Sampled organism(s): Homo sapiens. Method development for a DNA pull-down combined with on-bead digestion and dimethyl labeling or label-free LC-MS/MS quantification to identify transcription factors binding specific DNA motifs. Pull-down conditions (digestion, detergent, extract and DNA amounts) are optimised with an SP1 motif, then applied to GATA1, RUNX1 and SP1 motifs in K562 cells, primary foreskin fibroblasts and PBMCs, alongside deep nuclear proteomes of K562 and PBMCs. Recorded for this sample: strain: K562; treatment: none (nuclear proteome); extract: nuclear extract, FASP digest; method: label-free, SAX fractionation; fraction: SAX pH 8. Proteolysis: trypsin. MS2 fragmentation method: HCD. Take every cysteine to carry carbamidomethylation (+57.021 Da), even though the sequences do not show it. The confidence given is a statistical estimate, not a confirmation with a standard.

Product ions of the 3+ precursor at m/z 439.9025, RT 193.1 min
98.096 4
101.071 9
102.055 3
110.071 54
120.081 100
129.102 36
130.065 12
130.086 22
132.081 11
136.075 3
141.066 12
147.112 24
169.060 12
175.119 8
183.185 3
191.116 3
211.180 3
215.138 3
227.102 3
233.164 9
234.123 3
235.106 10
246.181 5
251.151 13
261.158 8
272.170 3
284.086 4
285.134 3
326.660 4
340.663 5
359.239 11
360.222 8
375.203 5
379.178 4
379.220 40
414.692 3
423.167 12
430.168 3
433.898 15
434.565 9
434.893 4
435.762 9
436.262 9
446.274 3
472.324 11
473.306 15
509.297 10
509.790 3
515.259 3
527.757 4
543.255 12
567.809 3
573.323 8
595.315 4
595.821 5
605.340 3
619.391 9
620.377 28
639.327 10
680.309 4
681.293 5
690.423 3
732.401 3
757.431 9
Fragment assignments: y1 +K = 147.112, y2 +V = 246.181, y3 +N = 360.222, y4 +L = 473.306, y5 +F = 620.377, y6 +H = 757.431, y6++ = 379.220, y7++ +L = 435.762, y8++ +F = 509.297, y10++ +GD = 595.315, y1-H2O = 129.102, y1-NH3 = 130.086, b2-NH3 = 169.060, b3-NH3 = 284.086, b4-H2O = 430.168, b5-H2O = 543.255, b6-H2O = 680.309, b6-NH3 = 681.293, b6-H2O++ = 340.663, b9-H2O++ = 527.757, a1 = 101.071, precursor-H2O+++ = 433.898, int FL-CO = 233.164, int LH = 251.151, int FL = 261.158, int HF = 285.134, int FLN = 375.203, imm(H) = 110.071, imm(F) = 120.081, y7++ iso1 = 436.262, y10++ iso1 = 595.821
Plausible peptides:
#1 QGDFLHFLNVK - firm, 99%
Modifications: none; Chemical formula: C62H92N16O16; Mass error: -1.6 ppm; Backbone bonds with an ion: 9 of 10; Protein's organism: Homo sapiens; Measured neutral mass: 1316.686 Da; Order taken from the database: G2-D3